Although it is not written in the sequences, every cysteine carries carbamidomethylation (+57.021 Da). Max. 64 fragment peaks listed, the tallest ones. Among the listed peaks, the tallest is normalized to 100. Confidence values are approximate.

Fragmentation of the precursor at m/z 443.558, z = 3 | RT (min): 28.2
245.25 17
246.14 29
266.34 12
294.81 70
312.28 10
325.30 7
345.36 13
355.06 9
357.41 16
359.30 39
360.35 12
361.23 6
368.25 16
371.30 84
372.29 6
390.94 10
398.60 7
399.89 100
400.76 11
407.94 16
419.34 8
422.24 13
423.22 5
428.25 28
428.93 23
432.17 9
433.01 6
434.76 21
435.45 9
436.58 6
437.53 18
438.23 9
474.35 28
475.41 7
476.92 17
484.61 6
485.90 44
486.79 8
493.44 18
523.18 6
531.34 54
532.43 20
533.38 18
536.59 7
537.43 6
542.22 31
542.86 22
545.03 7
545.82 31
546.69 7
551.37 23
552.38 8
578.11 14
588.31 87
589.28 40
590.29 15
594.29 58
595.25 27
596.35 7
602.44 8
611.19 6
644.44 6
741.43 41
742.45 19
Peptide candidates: {"HLLDDFGGDLAR": "confident"}
PTMs: none
Elemental formula: C58H89N17O19
Intensity explained: 66%
Precursor neutral mass: 1327.652 Da
Order not shown by the fragments: H1-D5
Ions assigned:
y2: 246.14
y5^2: 266.34
y6^2: 294.81
y3: 359.30
y3 iso1: 360.35
y7^2: 368.25
b6^2: 371.30
b7^2: 399.89
b8-18^2: 419.34
b8^2: 428.25
y4: 474.35
y4 iso1: 475.41
b9-18^2: 476.92
b9^2: 485.90
y5: 531.34
y5 iso1: 532.43
b10^2: 542.22
b11^2: 578.11
y6: 588.31
y6 iso1: 589.28
b5: 594.29
b5 iso1: 595.25
b6: 741.43
b6 iso1: 742.45

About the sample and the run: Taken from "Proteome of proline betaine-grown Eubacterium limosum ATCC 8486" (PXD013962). Species: Eubacterium limosum. Conditions of this sample: strain: ATCC 8486; material: cells; medium: defined medium with 50 mM proline betaine; treatment: growth substrate proline betaine. Digestion of the proteins employed trypsin. The peptides were measured on Orbitrap Fusion. Fragment masses are of low resolution, good to about 0.5 m/z.